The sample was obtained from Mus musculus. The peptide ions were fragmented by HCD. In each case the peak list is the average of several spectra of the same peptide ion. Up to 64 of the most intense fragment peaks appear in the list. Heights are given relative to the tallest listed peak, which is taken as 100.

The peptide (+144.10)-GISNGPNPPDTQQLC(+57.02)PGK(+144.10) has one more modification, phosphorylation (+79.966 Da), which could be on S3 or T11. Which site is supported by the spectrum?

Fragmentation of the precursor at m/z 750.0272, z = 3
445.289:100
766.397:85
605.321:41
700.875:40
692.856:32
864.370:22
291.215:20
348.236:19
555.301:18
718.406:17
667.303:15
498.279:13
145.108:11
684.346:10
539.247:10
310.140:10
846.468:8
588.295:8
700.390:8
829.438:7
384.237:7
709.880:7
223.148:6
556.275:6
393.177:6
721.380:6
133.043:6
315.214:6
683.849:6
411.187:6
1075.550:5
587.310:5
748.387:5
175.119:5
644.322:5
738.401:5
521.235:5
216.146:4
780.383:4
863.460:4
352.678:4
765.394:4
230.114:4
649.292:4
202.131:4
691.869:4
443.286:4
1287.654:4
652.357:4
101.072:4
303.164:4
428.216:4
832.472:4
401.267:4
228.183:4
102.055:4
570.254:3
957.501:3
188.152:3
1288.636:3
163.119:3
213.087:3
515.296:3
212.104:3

The modification is located at S3, i.e. (+144.10)-GIS(+79.97)NGPNPPDTQQLC(+57.02)PGK(+144.10). The modification must be on S3, not on T11, to fit y10^2 at 644.322, y11^2 at 692.856 and b7 at 864.370.

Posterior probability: 99%
Annotation: 291.215 [y1], 348.236 [y2], 445.289 [y3], 223.148 [y3^2], 605.321 [y4], 303.164 [y4^2], 718.406 [y5], 846.468 [y6], 1287.654 [y10], 644.322 [y10^2], 692.856 [y11^2], 202.131 [b1], 315.214 [b2], 864.370 [b7], 587.310 [y4-H2O], 588.295 [y4-NH3], 829.438 [y6-NH3], 957.501 [y7-NH3], 683.849 [y11-H2O^2], 684.346 [y11-NH3^2], 384.237 [b3-H3PO4], 498.279 [b4-H3PO4], 555.301 [b5-H3PO4], 652.357 [b6-H3PO4], 766.397 [b7-H3PO4], 212.104 [internal-PN], 213.087 [internal-PD], 230.114 [internal-TQ], 310.140 [internal-PPD], 411.187 [internal-PPDT], 521.235 [internal-PNPPD], 539.247 [internal-PPDTQ], 570.254 [internal-PDTQQ], 667.303 [internal-PPDTQQ], 101.072 [imm(Q)], 133.043 [imm(C(cam))], 145.108 [whole tag], 1288.636 [y10 isotope]